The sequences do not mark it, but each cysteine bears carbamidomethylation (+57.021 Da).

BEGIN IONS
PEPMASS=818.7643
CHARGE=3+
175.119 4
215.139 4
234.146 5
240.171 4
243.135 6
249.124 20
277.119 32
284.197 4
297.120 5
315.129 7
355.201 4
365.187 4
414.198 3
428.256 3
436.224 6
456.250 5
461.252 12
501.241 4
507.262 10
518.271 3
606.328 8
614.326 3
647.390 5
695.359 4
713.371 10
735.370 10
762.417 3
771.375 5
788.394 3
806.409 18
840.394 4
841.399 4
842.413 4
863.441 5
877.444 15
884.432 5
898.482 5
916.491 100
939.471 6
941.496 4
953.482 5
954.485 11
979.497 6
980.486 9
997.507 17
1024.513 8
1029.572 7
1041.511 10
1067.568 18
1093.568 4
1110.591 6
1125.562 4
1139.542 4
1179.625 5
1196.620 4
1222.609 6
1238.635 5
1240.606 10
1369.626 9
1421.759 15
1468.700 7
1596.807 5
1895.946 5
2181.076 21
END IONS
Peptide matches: {"EANVQGK(carb)NLIEWLPGSTIWAGK": "30%"}
Assigned peaks: y9 = 916.491 | b9 = 997.507 | y4 = 461.252 | b12++ = 713.371 | b9-NH3 = 980.486 | b3 = 315.129 | y10 = 1029.572 | b10 = 1110.591 | b11-NH3 = 1222.609 | b9-H2O = 979.497 | b3-H2O = 297.120 | y9-H2O = 898.482 | b8 = 884.432 | int. LPGS = 355.201 | b10-NH3 = 1093.568 | y7 = 762.417 | b4 = 414.198

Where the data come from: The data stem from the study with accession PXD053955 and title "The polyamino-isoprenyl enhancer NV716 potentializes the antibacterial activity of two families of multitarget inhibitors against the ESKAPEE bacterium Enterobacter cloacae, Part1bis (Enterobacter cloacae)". Organism of origin: Enterobacter cloacae. Experimental condition: strain: ATCC 23355; material: cell lysate; extract: streptavidin enrichment of click-labelled proteins. Proteins were digested with trypsin. Mass spectrometer: Q Exactive Plus. Note that fragments of known charge are reported as if singly charged.